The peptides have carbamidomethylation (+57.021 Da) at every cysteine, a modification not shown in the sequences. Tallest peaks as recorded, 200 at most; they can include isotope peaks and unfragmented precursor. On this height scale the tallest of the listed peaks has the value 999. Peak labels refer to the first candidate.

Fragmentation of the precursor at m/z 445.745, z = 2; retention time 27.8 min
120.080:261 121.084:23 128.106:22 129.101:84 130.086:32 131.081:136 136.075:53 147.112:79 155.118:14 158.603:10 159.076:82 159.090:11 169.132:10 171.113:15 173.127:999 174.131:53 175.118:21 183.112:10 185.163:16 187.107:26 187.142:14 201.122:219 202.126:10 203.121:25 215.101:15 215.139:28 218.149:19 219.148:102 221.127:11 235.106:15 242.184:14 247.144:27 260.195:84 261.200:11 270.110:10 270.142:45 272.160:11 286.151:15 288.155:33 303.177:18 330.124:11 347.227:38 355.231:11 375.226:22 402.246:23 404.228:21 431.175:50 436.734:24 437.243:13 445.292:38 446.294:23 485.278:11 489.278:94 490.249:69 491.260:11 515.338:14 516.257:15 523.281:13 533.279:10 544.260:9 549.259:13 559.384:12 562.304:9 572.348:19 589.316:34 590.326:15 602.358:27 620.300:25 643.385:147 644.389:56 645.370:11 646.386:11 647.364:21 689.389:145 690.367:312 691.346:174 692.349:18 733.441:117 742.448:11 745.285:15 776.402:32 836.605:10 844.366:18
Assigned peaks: 147.112 [y1] | 260.195 [y2] | 375.226 [y3] | 490.249 [y4] | 589.316 [y5] | 690.367 [y6] | 201.122 [b2] | 129.101 [y1-H2O] | 130.086 [y1-NH3] | 242.184 [y2-H2O] | 183.112 [b2-H2O] | 173.127 [a2] | 436.734 [prec-H2O^2] | 187.107 [int. VD-CO] | 187.142 [int. IT-CO] | 215.101 [int. VD] | 215.139 [int. IT] | 431.175 [int. TVDD] | 174.131 [a2 13C] | 202.126 [b2 13C] | 261.200 [y2 13C]
Shortlist:
- SITVDDLK (confident)
Mods: none
Chemical formula: C38H67N9O15
Explained intensity: 49%
Bond coverage: 6 of 7
Source protein: Monensin-resistant homolog 2 (mon-2, Q19338)
Protein positions: 1232-1239

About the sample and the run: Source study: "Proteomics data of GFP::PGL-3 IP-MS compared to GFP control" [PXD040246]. In terms of species, the sample is from Caenorhabditis elegans. Embryo extracts incubated with GFP-Trap beads, washed, boiled in SDS buffer, SDS-PAGE and in-gel digestion; nanoLC (C18, 73-min gradient) on Orbitrap Exploris 480 with FAIMS Pro (CV -45/-65), DDA, label-free quantification. Recorded for this sample: material: embryos; treatment: heat stress (26 °C); extract: GFP-Trap immunoprecipitation. Proteolysis: trypsin. The spectra come from Orbitrap Exploris 480, and fragmentation was by HCD.